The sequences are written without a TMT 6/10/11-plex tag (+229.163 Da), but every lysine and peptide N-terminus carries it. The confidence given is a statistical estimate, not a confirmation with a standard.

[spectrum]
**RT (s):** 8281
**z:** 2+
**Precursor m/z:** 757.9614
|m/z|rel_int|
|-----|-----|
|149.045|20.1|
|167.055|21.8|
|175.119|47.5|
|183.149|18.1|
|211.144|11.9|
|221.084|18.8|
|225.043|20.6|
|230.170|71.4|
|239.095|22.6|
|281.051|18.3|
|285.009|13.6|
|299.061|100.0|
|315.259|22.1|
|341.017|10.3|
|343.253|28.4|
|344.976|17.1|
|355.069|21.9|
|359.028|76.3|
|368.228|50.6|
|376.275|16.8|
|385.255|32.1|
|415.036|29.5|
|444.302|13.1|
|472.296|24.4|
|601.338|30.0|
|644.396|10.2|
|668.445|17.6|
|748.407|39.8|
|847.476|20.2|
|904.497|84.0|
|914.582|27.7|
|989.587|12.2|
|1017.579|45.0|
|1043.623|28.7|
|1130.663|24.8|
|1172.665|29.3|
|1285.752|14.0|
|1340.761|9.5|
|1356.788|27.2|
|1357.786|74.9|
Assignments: {"y1 +R": 175.119, "y3 +PL": 385.255, "y6 +GLI": 668.445, "y8 +FV": 914.582, "y9 +E": 1043.623, "y10 +E": 1172.665, "b1 +L": 343.253, "b2 +E": 472.296, "b3 +E": 601.338, "b4 +F": 748.407, "b5 +V": 847.476, "b6 +G": 904.497, "b7 +L": 1017.579, "b8 +I": 1130.663, "y3-NH3": 368.228, "a1": 315.259, "a2": 444.302, "a7": 989.587, "int. IP-CO": 183.149, "int. IP": 211.144, "whole tag": 230.170}
ID: LEEFVGLIPLR (prob. 0.99)
Molecular formula: C69[13C]4H120N15[15N]O18; Monoisotopic mass: 1513.9071 Da; Precursor mass error: +0.8 ppm; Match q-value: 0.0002; Organism: Drosophila melanogaster; Observed mass: 1513.908 Da; Residues whose order the peaks leave open: P9-L10

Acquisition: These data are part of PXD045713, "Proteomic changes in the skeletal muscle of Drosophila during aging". Taxon: Drosophila melanogaster. Conditions of this sample: run type: fraction series; strain: w1118; material: thorax (skeletal muscle), male; mixed conditions: age 1 week and 8 weeks; fraction: 10. Cleaved with trypsin. Measured on Orbitrap Fusion (HCD).